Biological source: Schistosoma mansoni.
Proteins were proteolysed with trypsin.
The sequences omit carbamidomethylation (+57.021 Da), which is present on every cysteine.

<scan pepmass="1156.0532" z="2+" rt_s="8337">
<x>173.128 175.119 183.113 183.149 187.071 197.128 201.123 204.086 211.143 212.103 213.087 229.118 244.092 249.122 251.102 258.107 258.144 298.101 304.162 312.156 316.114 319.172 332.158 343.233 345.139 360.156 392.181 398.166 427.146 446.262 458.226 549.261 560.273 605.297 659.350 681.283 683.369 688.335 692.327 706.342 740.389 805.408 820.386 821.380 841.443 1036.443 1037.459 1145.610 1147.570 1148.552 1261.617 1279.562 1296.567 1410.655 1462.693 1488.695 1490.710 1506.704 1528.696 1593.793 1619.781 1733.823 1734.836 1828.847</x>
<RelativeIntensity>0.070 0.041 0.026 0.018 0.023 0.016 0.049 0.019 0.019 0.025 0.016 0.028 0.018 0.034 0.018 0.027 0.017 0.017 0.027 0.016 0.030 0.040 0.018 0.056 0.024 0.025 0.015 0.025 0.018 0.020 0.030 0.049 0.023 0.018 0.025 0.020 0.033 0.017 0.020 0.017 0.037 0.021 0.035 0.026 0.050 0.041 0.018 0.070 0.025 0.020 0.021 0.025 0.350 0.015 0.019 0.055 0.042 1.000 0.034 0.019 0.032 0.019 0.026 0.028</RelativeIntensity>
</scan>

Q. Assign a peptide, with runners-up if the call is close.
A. VTFTENLPLPYSEAAETESGR 99%

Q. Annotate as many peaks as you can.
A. [(175.119, "y1"), (319.172, "y3"), (549.261, "y5"), (820.386, "y8"), (1036.443, "y10"), (1296.567, "y12"), (1506.704, "y14"), (1619.781, "y15"), (1733.823, "y16"), (201.123, "b2"), (692.327, "b6"), (805.408, "b7"), (1488.695, "y14-H2O"), (183.113, "b2-H2O"), (560.273, "b5-H2O"), (173.128, "a2"), (183.149, "int LP-CO"), (211.143, "int LP"), (244.092, "int EN"), (249.122, "int TF"), (251.102, "int YS"), (345.139, "int TEN"), (458.226, "int TENL"), (1734.836, "y16 13C")]

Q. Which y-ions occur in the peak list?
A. y1, y3, y5, y8, y10, y12, y14, y15 and y16.

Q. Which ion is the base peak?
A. Peak m/z 1506.704 -> y14: the last 14 residues (PLPYSEAAETESGR), charge 1+.

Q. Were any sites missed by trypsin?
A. None.

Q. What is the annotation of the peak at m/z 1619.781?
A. Ion y15 is the peak at m/z 1619.781: the last 15 residues (LPLPYSEAAETESGR), charge 1+.